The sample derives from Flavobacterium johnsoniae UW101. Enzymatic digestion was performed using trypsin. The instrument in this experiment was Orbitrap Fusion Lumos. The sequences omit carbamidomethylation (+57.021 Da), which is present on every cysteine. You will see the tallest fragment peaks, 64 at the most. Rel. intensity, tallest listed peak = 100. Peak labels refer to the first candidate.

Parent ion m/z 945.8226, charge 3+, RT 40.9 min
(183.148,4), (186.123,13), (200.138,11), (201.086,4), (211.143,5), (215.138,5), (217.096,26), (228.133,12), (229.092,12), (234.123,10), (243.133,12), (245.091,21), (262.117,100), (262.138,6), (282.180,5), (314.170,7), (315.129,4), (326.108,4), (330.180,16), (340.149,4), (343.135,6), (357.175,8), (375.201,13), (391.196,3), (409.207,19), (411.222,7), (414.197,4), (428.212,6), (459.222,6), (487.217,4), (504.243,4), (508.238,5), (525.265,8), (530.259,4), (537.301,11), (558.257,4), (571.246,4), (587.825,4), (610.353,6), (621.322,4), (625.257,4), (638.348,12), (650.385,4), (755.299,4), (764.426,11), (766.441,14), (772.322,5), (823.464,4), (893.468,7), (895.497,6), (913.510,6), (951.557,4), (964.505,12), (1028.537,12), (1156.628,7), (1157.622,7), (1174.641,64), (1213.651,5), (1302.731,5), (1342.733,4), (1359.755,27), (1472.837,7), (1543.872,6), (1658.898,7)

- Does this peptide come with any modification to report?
  No.

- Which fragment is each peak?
  262.14 y2, 409.21 y3, 537.30 y4, 650.39 y5, 764.43 y6, 893.47 y7, 964.51 y8, 1174.64 y10, 587.83 y10++, 1302.73 y11, 1359.76 y12, 1472.84 y13, 1543.87 y14, 1658.90 y15, 262.12 b2, 375.20 b3, 504.24 b4, 391.20 y3-H2O, 1156.63 y10-H2O, 1157.62 y10-NH3, 1342.73 y12-NH3, 245.09 b2-NH3, 487.22 b4-NH3, 558.26 b5-NH3, 234.12 a2, 183.15 internal PL-CO, 186.12 internal GK, 200.14 internal NL-CO, 201.09 internal EA, 211.14 internal PL, 215.14 internal LE-CO, 228.13 internal NL, 229.09 internal NN, 243.13 internal LE, 282.18 internal PLA, 314.17 internal LEA, 315.13 internal AEN, 343.14 internal NNN, 357.18 internal NLE, 411.22 internal PLAE, 414.20 internal NLDA, 428.21 internal NLEA, 525.27 internal PLAEN, 638.35 internal PLAENL

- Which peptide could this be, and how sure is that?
  FNLEAFNNNLDAIGKPLAENLKFDK
Probability: 0.99

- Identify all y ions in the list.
  y2, y3, y4, y5, y6, y7, y8, y10, y11, y12, y13, y14 and y15.

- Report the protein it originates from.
  Peptidase family S33-like protein (Fjoh_1699, A5FJ84), residues 172 to 196.

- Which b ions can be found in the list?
  b2, b3 and b4.

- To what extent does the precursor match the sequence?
  The calculated m/z comes out at 945.8274, for an error of -5.0 ppm.